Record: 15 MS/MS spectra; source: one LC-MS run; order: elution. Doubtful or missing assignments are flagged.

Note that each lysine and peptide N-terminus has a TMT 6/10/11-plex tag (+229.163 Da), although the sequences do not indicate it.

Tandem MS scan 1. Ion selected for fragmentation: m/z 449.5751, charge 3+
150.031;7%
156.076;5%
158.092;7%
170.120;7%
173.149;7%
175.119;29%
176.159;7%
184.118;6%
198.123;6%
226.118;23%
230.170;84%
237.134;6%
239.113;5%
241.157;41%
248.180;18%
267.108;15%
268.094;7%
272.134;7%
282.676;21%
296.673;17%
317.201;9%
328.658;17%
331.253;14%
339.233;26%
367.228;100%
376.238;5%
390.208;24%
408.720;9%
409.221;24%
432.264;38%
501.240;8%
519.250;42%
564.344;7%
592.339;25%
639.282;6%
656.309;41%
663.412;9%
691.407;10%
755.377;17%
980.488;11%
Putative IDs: {"HPQVHETNR": 0.99}
Assignments:
150.031;7% "?"
156.076;5% "?"
158.092;7% "y1-17"
170.120;7% "?"
173.149;7% "?"
175.119;29% "y1"
176.159;7% "?"
184.118;6% "b1^2"
198.123;6% "internal PQ-28"
226.118;23% "internal PQ"
230.170;84% "cleaved tag"
237.134;6% "internal VH"
239.113;5% "internal HE-28"
241.157;41% "?"
248.180;18% "?"
267.108;15% "internal HE"
268.094;7% "?"
272.134;7% "y2-17"
282.676;21% "?"
296.673;17% "b3^2"
317.201;9% "?"
328.658;17% "y5^2"
331.253;14% "?"
339.233;26% "a1"
367.228;100% "b1"
376.238;5% "?"
390.208;24% "y3"
408.720;9% "?"
409.221;24% "?"
432.264;38% "?"
501.240;8% "y4-18"
519.250;42% "y4"
564.344;7% "a3"
592.339;25% "b3"
639.282;6% "y5-17"
656.309;41% "y5"
663.412;9% "a4"
691.407;10% "b4"
755.377;17% "y6"
980.488;11% "y8"

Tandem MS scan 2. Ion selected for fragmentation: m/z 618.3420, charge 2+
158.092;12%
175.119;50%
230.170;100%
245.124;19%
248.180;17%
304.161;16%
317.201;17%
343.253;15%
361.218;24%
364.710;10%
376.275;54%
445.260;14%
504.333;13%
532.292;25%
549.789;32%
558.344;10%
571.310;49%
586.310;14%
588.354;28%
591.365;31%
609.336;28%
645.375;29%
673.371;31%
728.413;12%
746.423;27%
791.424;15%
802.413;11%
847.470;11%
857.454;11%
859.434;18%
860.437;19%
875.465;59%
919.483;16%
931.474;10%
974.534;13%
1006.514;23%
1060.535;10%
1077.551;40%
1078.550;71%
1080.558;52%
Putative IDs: {"SQSLTEVSR": 0.99}
Assignments:
158.092;12% "y1-17"
175.119;50% "y1"
230.170;100% "cleaved tag"
245.124;19% "y2-17"
248.180;17% "?"
304.161;16% "?"
317.201;17% "b1"
343.253;15% "?"
361.218;24% "y3"
364.710;10% "?"
376.275;54% "?"
445.260;14% "b2"
504.333;13% "?"
532.292;25% "b3"
549.789;32% "?"
558.344;10% "?"
571.310;49% "?"
586.310;14% "?"
588.354;28% "?"
591.365;31% "?"
609.336;28% "parent-18^2"
645.375;29% "b4"
673.371;31% "?"
728.413;12% "b5-18"
746.423;27% "b5"
791.424;15% "y7"
802.413;11% "?"
847.470;11% "a6"
857.454;11% "b6-18"
859.434;18% "?"
860.437;19% "?"
875.465;59% "b6"
919.483;16% "y8"
931.474;10% "?"
974.534;13% "b7"
1006.514;23% "?"
1060.535;10% "?"
1077.551;40% "?"
1078.550;71% "?"
1080.558;52% "?"

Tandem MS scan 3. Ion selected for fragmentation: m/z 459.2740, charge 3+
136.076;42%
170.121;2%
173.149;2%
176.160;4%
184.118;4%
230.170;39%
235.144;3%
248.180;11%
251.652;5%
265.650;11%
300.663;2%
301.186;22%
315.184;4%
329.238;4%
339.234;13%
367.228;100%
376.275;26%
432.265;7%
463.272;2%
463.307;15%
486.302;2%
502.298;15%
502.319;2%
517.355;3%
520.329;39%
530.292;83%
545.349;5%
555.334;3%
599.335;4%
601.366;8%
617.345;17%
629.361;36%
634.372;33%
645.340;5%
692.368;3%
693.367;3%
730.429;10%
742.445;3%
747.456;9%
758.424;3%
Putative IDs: {"HYVLNGSK": 0.50, "HYVINGSK": 0.50}
Mass alone cannot separate the I and L versions.
Assignments, taking the likeliest candidate:
136.076;42% "imm(Y)"
170.121;2% "?"
173.149;2% "?"
176.160;4% "?"
184.118;4% "b1^2"
230.170;39% "cleaved tag"
235.144;3% "?"
248.180;11% "?"
251.652;5% "?"
265.650;11% "b2^2"
300.663;2% "?"
301.186;22% "?"
315.184;4% "b3^2"
329.238;4% "?"
339.234;13% "a1"
367.228;100% "b1"
376.275;26% "y1"
432.265;7% "?"
463.272;2% "?"
463.307;15% "y2"
486.302;2% "?"
502.298;15% "a2"
502.319;2% "y3-18"
517.355;3% "?"
520.329;39% "y3"
530.292;83% "b2"
545.349;5% "?"
555.334;3% "?"
599.335;4% "?"
601.366;8% "a3"
617.345;17% "y4-17"
629.361;36% "b3"
634.372;33% "y4"
645.340;5% "?"
692.368;3% "?"
693.367;3% "?"
730.429;10% "y5-17"
742.445;3% "b4"
747.456;9% "y5"
758.424;3% "?"

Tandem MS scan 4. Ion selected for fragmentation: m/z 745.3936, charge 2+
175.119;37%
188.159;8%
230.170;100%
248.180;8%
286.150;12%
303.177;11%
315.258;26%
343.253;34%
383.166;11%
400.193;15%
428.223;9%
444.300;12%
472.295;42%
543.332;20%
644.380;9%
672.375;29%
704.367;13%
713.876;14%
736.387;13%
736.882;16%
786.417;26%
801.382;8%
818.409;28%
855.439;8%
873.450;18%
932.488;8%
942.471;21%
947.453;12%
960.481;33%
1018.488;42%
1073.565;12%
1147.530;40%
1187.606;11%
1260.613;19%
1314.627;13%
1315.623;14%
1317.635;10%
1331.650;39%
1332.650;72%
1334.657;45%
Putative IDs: {"LEAENSSLNQR": 0.99}
Assignments:
175.119;37% "y1"
188.159;8% "?"
230.170;100% "cleaved tag"
248.180;8% "?"
286.150;12% "y2-17"
303.177;11% "y2"
315.258;26% "a1"
343.253;34% "b1"
383.166;11% "?"
400.193;15% "y3-17"
428.223;9% "?"
444.300;12% "a2"
472.295;42% "b2"
543.332;20% "b3"
644.380;9% "a4"
672.375;29% "b4"
704.367;13% "y6"
713.876;14% "?"
736.387;13% "parent-18^2"
736.882;16% "parent-17^2"
786.417;26% "b5"
801.382;8% "y7-17"
818.409;28% "y7"
855.439;8% "b6-18"
873.450;18% "b6"
932.488;8% "a7"
942.471;21% "b7-18"
947.453;12% "y8"
960.481;33% "b7"
1018.488;42% "y9"
1073.565;12% "b8"
1147.530;40% "y10"
1187.606;11% "b9"
1260.613;19% "?"
1314.627;13% "?"
1315.623;14% "?"
1317.635;10% "?"
1331.650;39% "?"
1332.650;72% "?"
1334.657;45% "?"

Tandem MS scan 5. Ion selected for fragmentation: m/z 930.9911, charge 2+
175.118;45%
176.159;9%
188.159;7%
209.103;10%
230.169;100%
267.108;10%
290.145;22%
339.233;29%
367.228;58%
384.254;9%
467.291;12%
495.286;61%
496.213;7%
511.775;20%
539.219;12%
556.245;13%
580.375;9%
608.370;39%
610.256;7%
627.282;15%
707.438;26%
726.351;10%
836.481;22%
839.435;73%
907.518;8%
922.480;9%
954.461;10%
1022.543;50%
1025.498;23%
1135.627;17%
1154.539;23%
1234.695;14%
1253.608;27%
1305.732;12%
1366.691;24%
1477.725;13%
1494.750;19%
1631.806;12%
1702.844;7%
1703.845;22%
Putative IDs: {"HQLVEADIVAHEDR": 0.99}
Assignments:
175.118;45% "y1"
176.159;9% "?"
188.159;7% "?"
209.103;10% "internal AH"
230.169;100% "cleaved tag"
267.108;10% "internal HE"
290.145;22% "y2"
339.233;29% "a1"
367.228;58% "b1"
384.254;9% "?"
467.291;12% "a2"
495.286;61% "b2"
496.213;7% "?"
511.775;20% "b7^2"
539.219;12% "y4-17"
556.245;13% "y4"
580.375;9% "a3"
608.370;39% "b3"
610.256;7% "y5-17"
627.282;15% "y5"
707.438;26% "b4"
726.351;10% "y6"
836.481;22% "b5"
839.435;73% "y7"
907.518;8% "b6"
922.480;9% "parent-17^2"
954.461;10% "y8"
1022.543;50% "b7"
1025.498;23% "y9"
1135.627;17% "b8"
1154.539;23% "y10"
1234.695;14% "b9"
1253.608;27% "y11"
1305.732;12% "b10"
1366.691;24% "y12"
1477.725;13% "y13-17"
1494.750;19% "y13"
1631.806;12% "?"
1702.844;7% "?"
1703.845;22% "?"

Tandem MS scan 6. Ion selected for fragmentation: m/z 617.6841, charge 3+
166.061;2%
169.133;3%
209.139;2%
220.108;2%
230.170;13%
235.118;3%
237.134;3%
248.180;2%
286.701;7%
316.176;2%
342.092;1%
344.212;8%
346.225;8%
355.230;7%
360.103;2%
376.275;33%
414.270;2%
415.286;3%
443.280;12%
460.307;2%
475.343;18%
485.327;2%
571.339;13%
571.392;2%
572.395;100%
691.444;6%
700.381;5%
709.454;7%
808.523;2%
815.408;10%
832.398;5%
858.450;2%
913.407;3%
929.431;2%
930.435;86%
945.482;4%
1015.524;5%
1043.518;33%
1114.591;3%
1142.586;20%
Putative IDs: {"NVQEDDIVHPVK": 0.99}
Assignments:
166.061;2% "?"
169.133;3% "?"
209.139;2% "internal VH-28"
220.108;2% "?"
230.170;13% "cleaved tag"
235.118;3% "internal HP"
237.134;3% "internal VH"
248.180;2% "?"
286.701;7% "y3^2"
316.176;2% "?"
342.092;1% "internal EDD-18"
344.212;8% "b1"
346.225;8% "?"
355.230;7% "y4^2"
360.103;2% "internal EDD"
376.275;33% "y1"
414.270;2% "?"
415.286;3% "a2"
443.280;12% "b2"
460.307;2% "?"
475.343;18% "y2"
485.327;2% "?"
571.339;13% "b3"
571.392;2% "?"
572.395;100% "y3"
691.444;6% "y4-18"
700.381;5% "b4"
709.454;7% "y4"
808.523;2% "y5"
815.408;10% "b5"
832.398;5% "?"
858.450;2% "?"
913.407;3% "b6-17"
929.431;2% "?"
930.435;86% "b6"
945.482;4% "?"
1015.524;5% "a7"
1043.518;33% "b7"
1114.591;3% "a8"
1142.586;20% "b8"

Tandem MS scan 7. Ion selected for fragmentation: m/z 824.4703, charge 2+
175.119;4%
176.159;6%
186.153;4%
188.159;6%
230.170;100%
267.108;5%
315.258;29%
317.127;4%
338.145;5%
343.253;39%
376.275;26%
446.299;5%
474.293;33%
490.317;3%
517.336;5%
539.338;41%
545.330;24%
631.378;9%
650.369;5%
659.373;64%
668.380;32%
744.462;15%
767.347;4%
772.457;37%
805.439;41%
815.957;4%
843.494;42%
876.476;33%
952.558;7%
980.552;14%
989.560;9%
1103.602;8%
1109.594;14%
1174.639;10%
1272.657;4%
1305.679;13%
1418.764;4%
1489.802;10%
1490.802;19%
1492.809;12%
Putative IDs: {"IMANIAHEYK": 0.99}
Assignments:
175.119;4% "?"
176.159;6% "?"
186.153;4% "?"
188.159;6% "?"
230.170;100% "cleaved tag"
267.108;5% "internal HE"
315.258;29% "a1"
317.127;4% "internal MAN"
338.145;5% "internal AHE"
343.253;39% "b1"
376.275;26% "y1"
446.299;5% "a2"
474.293;33% "b2"
490.317;3% "?"
517.336;5% "a3"
539.338;41% "y2"
545.330;24% "b3"
631.378;9% "a4"
650.369;5% "y3-18"
659.373;64% "b4"
668.380;32% "y3"
744.462;15% "a5"
767.347;4% "?"
772.457;37% "b5"
805.439;41% "y4"
815.957;4% "parent-17^2"
843.494;42% "b6"
876.476;33% "y5"
952.558;7% "a7"
980.552;14% "b7"
989.560;9% "y6"
1103.602;8% "y7"
1109.594;14% "b8"
1174.639;10% "y8"
1272.657;4% "b9"
1305.679;13% "y9"
1418.764;4% "?"
1489.802;10% "?"
1490.802;19% "?"
1492.809;12% "?"

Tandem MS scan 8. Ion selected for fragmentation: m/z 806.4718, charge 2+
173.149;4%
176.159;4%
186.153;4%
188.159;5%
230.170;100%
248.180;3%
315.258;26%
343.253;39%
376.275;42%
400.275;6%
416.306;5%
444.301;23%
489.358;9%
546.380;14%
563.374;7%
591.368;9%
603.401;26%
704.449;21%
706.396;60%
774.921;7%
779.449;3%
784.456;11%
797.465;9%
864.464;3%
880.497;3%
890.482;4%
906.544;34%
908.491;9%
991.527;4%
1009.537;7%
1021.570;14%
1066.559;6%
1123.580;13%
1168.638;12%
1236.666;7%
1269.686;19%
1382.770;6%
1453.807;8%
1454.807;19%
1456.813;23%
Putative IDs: {"LTFDTTTGGLK": 0.99}
Assignments:
173.149;4% "?"
176.159;4% "?"
186.153;4% "?"
188.159;5% "?"
230.170;100% "cleaved tag"
248.180;3% "?"
315.258;26% "a1"
343.253;39% "b1"
376.275;42% "y1"
400.275;6% "?"
416.306;5% "a2"
444.301;23% "b2"
489.358;9% "y2"
546.380;14% "y3"
563.374;7% "a3"
591.368;9% "b3"
603.401;26% "y4"
704.449;21% "y5"
706.396;60% "b4"
774.921;7% "?"
779.449;3% "?"
784.456;11% "?"
797.465;9% "parent-18^2"
864.464;3% "?"
880.497;3% "a6"
890.482;4% "b6-18"
906.544;34% "y7"
908.491;9% "b6"
991.527;4% "b7-18"
1009.537;7% "b7"
1021.570;14% "y8"
1066.559;6% "b8"
1123.580;13% "b9"
1168.638;12% "y9"
1236.666;7% "b10"
1269.686;19% "y10"
1382.770;6% "?"
1453.807;8% "?"
1454.807;19% "?"
1456.813;23% "?"

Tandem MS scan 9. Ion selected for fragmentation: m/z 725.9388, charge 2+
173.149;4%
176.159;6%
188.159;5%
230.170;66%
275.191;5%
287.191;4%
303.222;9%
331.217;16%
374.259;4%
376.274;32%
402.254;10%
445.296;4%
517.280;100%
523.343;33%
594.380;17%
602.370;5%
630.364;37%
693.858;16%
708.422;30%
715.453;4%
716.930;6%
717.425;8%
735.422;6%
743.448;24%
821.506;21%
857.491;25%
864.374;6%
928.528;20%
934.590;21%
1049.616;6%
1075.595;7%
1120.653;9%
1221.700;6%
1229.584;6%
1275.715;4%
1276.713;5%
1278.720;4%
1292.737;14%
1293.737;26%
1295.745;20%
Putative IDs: {"TADIINAFK": 0.99}
Assignments:
173.149;4% "?"
176.159;6% "?"
188.159;5% "?"
230.170;66% "cleaved tag"
275.191;5% "?"
287.191;4% "?"
303.222;9% "a1"
331.217;16% "b1"
374.259;4% "a2"
376.274;32% "y1"
402.254;10% "b2"
445.296;4% "?"
517.280;100% "b3"
523.343;33% "y2"
594.380;17% "y3"
602.370;5% "a4"
630.364;37% "b4"
693.858;16% "?"
708.422;30% "y4"
715.453;4% "a5"
716.930;6% "parent-18^2"
717.425;8% "parent-17^2"
735.422;6% "?"
743.448;24% "b5"
821.506;21% "y5"
857.491;25% "b6"
864.374;6% "?"
928.528;20% "b7"
934.590;21% "y6"
1049.616;6% "y7"
1075.595;7% "b8"
1120.653;9% "y8"
1221.700;6% "?"
1229.584;6% "?"
1275.715;4% "?"
1276.713;5% "?"
1278.720;4% "?"
1292.737;14% "?"
1293.737;26% "?"
1295.745;20% "?"

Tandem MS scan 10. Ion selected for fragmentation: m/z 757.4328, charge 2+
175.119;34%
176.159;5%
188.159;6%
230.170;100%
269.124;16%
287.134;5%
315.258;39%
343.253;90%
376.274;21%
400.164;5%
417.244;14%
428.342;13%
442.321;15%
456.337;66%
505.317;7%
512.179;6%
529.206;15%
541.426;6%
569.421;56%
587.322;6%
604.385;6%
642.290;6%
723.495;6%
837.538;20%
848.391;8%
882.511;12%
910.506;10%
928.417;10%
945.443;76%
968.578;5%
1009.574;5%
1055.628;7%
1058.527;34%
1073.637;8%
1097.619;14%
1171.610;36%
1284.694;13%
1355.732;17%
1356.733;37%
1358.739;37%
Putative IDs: {"LILPGNMEIER": 0.99}
Assignments:
175.119;34% "y1"
176.159;5% "?"
188.159;6% "?"
230.170;100% "cleaved tag"
269.124;16% "internal PGN"
287.134;5% "y2-17"
315.258;39% "a1"
343.253;90% "b1"
376.274;21% "?"
400.164;5% "internal PGNM"
417.244;14% "y3"
428.342;13% "a2"
442.321;15% "?"
456.337;66% "b2"
505.317;7% "?"
512.179;6% "?"
529.206;15% "internal PGNME"
541.426;6% "a3"
569.421;56% "b3"
587.322;6% "?"
604.385;6% "?"
642.290;6% "internal PGNMEI"
723.495;6% "b5"
837.538;20% "b6"
848.391;8% "y7"
882.511;12% "?"
910.506;10% "?"
928.417;10% "y8-17"
945.443;76% "y8"
968.578;5% "b7"
1009.574;5% "?"
1055.628;7% "?"
1058.527;34% "y9"
1073.637;8% "?"
1097.619;14% "b8"
1171.610;36% "y10"
1284.694;13% "?"
1355.732;17% "?"
1356.733;37% "?"
1358.739;37% "?"

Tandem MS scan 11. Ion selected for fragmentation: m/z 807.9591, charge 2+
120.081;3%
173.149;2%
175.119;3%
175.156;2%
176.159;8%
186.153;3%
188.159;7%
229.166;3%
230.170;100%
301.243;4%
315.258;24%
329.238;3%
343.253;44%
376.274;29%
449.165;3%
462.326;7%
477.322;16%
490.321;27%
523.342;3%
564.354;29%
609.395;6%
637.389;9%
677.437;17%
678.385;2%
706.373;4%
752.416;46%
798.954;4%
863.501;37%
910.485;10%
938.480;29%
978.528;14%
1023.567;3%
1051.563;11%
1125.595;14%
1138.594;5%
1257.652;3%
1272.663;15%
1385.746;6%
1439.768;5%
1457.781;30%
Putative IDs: {"LFFDGEISTK": 0.99}
Assignments:
120.081;3% "imm(F)"
173.149;2% "?"
175.119;3% "?"
175.156;2% "?"
176.159;8% "?"
186.153;3% "?"
188.159;7% "?"
229.166;3% "?"
230.170;100% "cleaved tag"
301.243;4% "?"
315.258;24% "a1"
329.238;3% "?"
343.253;44% "b1"
376.274;29% "y1"
449.165;3% "internal FDGE"
462.326;7% "a2"
477.322;16% "y2"
490.321;27% "b2"
523.342;3% "?"
564.354;29% "y3"
609.395;6% "a3"
637.389;9% "b3"
677.437;17% "y4"
678.385;2% "?"
706.373;4% "?"
752.416;46% "b4"
798.954;4% "parent-18^2"
863.501;37% "y6"
910.485;10% "a6"
938.480;29% "b6"
978.528;14% "y7"
1023.567;3% "a7"
1051.563;11% "b7"
1125.595;14% "y8"
1138.594;5% "b8"
1257.652;3% "?"
1272.663;15% "y9"
1385.746;6% "?"
1439.768;5% "?"
1457.781;30% "?"

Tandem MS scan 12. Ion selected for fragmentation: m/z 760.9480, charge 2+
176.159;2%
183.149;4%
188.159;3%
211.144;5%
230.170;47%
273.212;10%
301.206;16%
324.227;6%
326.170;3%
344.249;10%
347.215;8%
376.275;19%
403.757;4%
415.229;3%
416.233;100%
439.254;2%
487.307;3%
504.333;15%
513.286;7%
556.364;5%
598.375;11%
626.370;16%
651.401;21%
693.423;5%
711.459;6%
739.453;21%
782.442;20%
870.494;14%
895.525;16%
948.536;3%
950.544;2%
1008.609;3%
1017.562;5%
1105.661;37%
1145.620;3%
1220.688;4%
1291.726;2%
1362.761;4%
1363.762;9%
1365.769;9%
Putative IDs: {"ADPILMFQK": 0.50, "ADPLIMFQK": 0.50}
Mass alone cannot separate the I and L versions.
Assignments, taking the likeliest candidate:
176.159;2% "?"
183.149;4% "internal PI-28"
188.159;3% "?"
211.144;5% "internal PI"
230.170;47% "cleaved tag"
273.212;10% "a1"
301.206;16% "b1"
324.227;6% "internal PIL"
326.170;3% "internal DPI"
344.249;10% "?"
347.215;8% "?"
376.275;19% "y1"
403.757;4% "?"
415.229;3% "?"
416.233;100% "b2"
439.254;2% "internal DPIL"
487.307;3% "y2-17"
504.333;15% "y2"
513.286;7% "b3"
556.364;5% "?"
598.375;11% "a4"
626.370;16% "b4"
651.401;21% "y3"
693.423;5% "?"
711.459;6% "a5"
739.453;21% "b5"
782.442;20% "y4"
870.494;14% "b6"
895.525;16% "y5"
948.536;3% "?"
950.544;2% "?"
1008.609;3% "y6"
1017.562;5% "b7"
1105.661;37% "y7"
1145.620;3% "b8"
1220.688;4% "y8"
1291.726;2% "?"
1362.761;4% "?"
1363.762;9% "?"
1365.769;9% "?"

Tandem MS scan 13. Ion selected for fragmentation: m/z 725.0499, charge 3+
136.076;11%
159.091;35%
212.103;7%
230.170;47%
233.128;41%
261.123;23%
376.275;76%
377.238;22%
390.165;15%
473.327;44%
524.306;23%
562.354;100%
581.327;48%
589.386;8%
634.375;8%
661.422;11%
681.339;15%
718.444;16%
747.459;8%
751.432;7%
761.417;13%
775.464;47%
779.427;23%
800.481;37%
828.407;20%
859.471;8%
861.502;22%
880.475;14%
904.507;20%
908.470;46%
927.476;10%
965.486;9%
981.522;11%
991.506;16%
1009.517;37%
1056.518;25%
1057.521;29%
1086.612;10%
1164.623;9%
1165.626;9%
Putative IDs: {"FFGPTETPYEGGVWK": 0.99}
Assignments:
136.076;11% "imm(Y)"
159.091;35% "imm(W)"
212.103;7% "?"
230.170;47% "cleaved tag"
233.128;41% "internal PY-28"
261.123;23% "internal PY"
376.275;76% "y1"
377.238;22% "b1"
390.165;15% "internal PYE"
473.327;44% "?"
524.306;23% "b2"
562.354;100% "y2"
581.327;48% "b3"
589.386;8% "?"
634.375;8% "?"
661.422;11% "y3"
681.339;15% "?"
718.444;16% "y4"
747.459;8% "?"
751.432;7% "a5"
761.417;13% "b5-18"
775.464;47% "y5"
779.427;23% "b5"
800.481;37% "?"
828.407;20% "?"
859.471;8% "?"
861.502;22% "?"
880.475;14% "a6"
904.507;20% "y6"
908.470;46% "b6"
927.476;10% "?"
965.486;9% "?"
981.522;11% "a7"
991.506;16% "b7-18"
1009.517;37% "b7"
1056.518;25% "?"
1057.521;29% "?"
1086.612;10% "?"
1164.623;9% "y8"
1165.626;9% "y8 M+1"

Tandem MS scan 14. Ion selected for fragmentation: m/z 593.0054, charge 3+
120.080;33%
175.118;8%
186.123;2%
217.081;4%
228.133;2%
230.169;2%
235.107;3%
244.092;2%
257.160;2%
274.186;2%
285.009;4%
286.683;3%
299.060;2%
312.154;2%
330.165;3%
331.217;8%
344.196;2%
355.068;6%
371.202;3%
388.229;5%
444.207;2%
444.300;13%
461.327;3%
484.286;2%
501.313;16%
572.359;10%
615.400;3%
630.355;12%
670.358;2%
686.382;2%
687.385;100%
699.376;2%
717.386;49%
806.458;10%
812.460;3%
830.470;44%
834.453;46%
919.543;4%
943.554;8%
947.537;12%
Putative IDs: {"TLQDFILSELNVR": 0.99}
Assignments:
120.080;33% "imm(F)"
175.118;8% "y1"
186.123;2% "?"
217.081;4% "internal SE"
228.133;2% "internal LN"
230.169;2% "cleaved tag"
235.107;3% "?"
244.092;2% "internal QD"
257.160;2% "y2-17"
274.186;2% "y2"
285.009;4% "?"
286.683;3% "?"
299.060;2% "?"
312.154;2% "internal LSE-18"
330.165;3% "internal LSE"
331.217;8% "b1"
344.196;2% "?"
355.068;6% "?"
371.202;3% "y3-17"
388.229;5% "y3"
444.207;2% "internal SELN"
444.300;13% "b2"
461.327;3% "?"
484.286;2% "y4-17"
501.313;16% "y4"
572.359;10% "b3"
615.400;3% "?"
630.355;12% "y5"
670.358;2% "b4-17"
686.382;2% "?"
687.385;100% "b4"
699.376;2% "y6-18"
717.386;49% "y6"
806.458;10% "a5"
812.460;3% "y7-18"
830.470;44% "y7"
834.453;46% "b5"
919.543;4% "a6"
943.554;8% "y8"
947.537;12% "b6"

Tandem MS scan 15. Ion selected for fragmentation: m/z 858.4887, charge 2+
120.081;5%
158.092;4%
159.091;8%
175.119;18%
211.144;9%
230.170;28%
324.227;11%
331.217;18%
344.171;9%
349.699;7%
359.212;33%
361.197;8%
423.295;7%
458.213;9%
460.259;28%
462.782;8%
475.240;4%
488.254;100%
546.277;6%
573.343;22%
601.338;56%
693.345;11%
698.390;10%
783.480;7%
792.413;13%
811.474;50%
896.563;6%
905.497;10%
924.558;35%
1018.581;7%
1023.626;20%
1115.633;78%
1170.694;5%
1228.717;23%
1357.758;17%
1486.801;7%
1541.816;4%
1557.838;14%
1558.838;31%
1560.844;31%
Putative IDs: {"EELPLIVFANWR": 0.99}
Assignments:
120.081;5% "imm(F)"
158.092;4% "y1-17"
159.091;8% "imm(W)"
175.119;18% "y1"
211.144;9% "internal LP"
230.170;28% "cleaved tag"
324.227;11% "internal LPL"
331.217;18% "a1"
344.171;9% "y2-17"
349.699;7% "?"
359.212;33% "b1"
361.197;8% "y2"
423.295;7% "internal PLIV"
458.213;9% "y3-17"
460.259;28% "a2"
462.782;8% "?"
475.240;4% "y3"
488.254;100% "b2"
546.277;6% "y4"
573.343;22% "a3"
601.338;56% "b3"
693.345;11% "y5"
698.390;10% "b4"
783.480;7% "a5"
792.413;13% "y6"
811.474;50% "b5"
896.563;6% "a6"
905.497;10% "y7"
924.558;35% "b6"
1018.581;7% "y8"
1023.626;20% "b7"
1115.633;78% "y9"
1170.694;5% "b8"
1228.717;23% "y10"
1357.758;17% "y11"
1486.801;7% "?"
1541.816;4% "?"
1557.838;14% "?"
1558.838;31% "?"
1560.844;31% "?"

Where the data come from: Sample organism: Drosophila melanogaster. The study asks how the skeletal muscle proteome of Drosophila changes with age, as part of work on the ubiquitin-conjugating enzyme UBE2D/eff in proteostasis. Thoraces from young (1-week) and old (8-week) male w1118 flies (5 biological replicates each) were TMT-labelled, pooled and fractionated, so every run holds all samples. The sample: run type: fraction series; strain: w1118; material: thorax (skeletal muscle), male; mixed conditions: age 1 week and 8 weeks; fraction: 4. Enzyme: trypsin. Precursors were fragmented using HCD; instrument: Orbitrap Fusion.